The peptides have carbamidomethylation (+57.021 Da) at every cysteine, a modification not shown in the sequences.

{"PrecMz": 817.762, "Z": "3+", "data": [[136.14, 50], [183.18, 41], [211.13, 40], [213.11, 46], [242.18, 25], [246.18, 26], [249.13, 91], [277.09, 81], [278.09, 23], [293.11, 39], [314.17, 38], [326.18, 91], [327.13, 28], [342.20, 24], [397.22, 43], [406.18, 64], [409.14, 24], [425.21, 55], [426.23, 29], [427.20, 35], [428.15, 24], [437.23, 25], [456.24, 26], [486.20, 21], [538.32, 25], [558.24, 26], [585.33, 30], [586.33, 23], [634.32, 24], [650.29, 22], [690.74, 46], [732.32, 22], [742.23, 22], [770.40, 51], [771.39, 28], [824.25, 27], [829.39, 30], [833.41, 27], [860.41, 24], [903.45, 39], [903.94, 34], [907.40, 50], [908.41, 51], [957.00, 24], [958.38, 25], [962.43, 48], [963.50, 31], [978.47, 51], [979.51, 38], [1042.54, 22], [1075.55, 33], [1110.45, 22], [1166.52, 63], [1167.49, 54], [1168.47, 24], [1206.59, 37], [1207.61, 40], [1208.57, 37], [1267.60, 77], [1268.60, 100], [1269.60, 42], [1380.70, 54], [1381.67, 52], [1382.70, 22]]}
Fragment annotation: y2 +AR = 246.18, y5 +PLE = 585.33, y5++ = 293.11, y7 +AN = 770.40, y8 +H = 907.40, y9 +A = 978.47, y11 +GM = 1166.52, y12 +T = 1267.60, y13 +I = 1380.70, y13++ = 690.74, y17++ = 903.45, b2 +IY = 277.09, b3 +E = 406.18, a2 = 249.13, y12++ or b11-H2O++ = 634.32, imm(Y) = 136.14, y7 isotope = 771.39, y9 isotope = 979.51, y11 isotope = 1167.49, y13 isotope = 1381.67
Best hit: IYELQPDLVITGMAHANPLEAR, near certain, 99%
Calculated monoisotopic mass: 2450.2628 Da
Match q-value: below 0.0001
Species: Trichodesmium erythraeum
Neutral mass: 2450.264 Da
Residues whose order the peaks leave open: I1-Y2, L4-Q5, P6-V9, G12-M13, A16-N17, P18-E20, A21-R22

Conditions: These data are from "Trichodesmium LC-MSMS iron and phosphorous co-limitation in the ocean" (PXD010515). In terms of species, the sample is from Trichodesmium erythraeum IMS101. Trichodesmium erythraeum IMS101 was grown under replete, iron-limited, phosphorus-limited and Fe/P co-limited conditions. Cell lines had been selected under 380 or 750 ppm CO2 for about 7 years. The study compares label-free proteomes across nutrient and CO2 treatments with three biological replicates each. Sample conditions: strain: IMS101. The protein sample was treated with trypsin for digestion. Spectra were acquired on Orbitrap Fusion. Fragment m/z values are accurate only to about 0.5.